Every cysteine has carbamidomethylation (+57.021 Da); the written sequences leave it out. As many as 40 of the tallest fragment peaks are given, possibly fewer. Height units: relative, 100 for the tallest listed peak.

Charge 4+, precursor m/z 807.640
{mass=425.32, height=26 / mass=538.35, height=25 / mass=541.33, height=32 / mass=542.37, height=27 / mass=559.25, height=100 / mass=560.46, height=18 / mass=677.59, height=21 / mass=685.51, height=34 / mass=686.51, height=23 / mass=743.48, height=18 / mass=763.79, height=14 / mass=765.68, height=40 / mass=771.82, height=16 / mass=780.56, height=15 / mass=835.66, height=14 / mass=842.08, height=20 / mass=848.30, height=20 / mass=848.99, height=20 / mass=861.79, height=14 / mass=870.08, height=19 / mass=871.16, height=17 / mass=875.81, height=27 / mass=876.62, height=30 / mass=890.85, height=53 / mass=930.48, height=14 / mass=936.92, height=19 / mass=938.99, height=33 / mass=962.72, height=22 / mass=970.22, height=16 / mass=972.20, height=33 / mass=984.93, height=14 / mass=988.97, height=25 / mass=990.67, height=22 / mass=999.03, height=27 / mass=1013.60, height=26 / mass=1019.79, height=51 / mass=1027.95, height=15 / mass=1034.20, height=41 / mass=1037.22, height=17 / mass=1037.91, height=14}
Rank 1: KSVEDLRNNVESVSQTSSSTFEYITQLK with a calcium ion in place of two protons (+37.947 Da) (unlocalised) (40%)
Neutral mass: 3226.531 Da
Peak annotations: b5 at 559.25; y23^3+ at 890.85; y27^3+ at 1034.20; y6 at 765.68; b5-H2O at 541.33; y18^2+ at 1037.22; y13^2+ at 771.82

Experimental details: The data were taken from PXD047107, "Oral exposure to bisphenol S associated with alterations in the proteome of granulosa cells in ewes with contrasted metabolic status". Biological source: Ovis aries. Experimental condition: strain: Ile-de-France; material: granulosa cells from preovulatory follicles; fraction: gel band 2. Protease used: trypsin. The mass spectrometer used for acquisition was LTQ Orbitrap Velos. Low-resolution MS/MS; allow 0.5 m/z on fragment masses.